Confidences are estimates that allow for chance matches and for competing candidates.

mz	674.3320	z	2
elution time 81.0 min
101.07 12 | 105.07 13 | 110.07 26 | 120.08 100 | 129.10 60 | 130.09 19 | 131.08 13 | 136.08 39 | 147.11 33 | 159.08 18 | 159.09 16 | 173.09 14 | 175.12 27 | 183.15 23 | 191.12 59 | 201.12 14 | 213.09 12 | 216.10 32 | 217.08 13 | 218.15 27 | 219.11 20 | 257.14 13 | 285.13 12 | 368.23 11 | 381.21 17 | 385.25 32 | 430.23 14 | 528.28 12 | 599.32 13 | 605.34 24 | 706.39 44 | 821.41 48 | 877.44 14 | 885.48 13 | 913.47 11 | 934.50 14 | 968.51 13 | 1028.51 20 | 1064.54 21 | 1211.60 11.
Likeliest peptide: AFTDSQVAFYAK (0.99)
Chemical formula: C63H90N14O19 | Theoretical neutral mass: 1346.6507 Da | Bonds covered: 8 of 11 | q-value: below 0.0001
Interpreted peaks: 101.07 Imm-Q, 120.08 Imm-F, 129.10 y1-H2O, 130.09 y1-NH3, 136.08 Imm-Y, 147.11 y1, 191.12 a2, 201.12 y2-NH3, 216.10 int(SQ), 217.08 int(TD), 218.15 y2, 219.11 b2, 381.21 y3, 528.28 y4, 599.32 y5, 913.47 y8, 1028.51 y9

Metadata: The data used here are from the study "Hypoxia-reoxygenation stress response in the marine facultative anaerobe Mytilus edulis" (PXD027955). Species of origin: Mytilus edulis. Sample details: material: digestive gland mitochondria; extract: phosphoprotein enrichment; treatment: normoxic control. Protease: trypsin. MS/MS acquired on Q Exactive.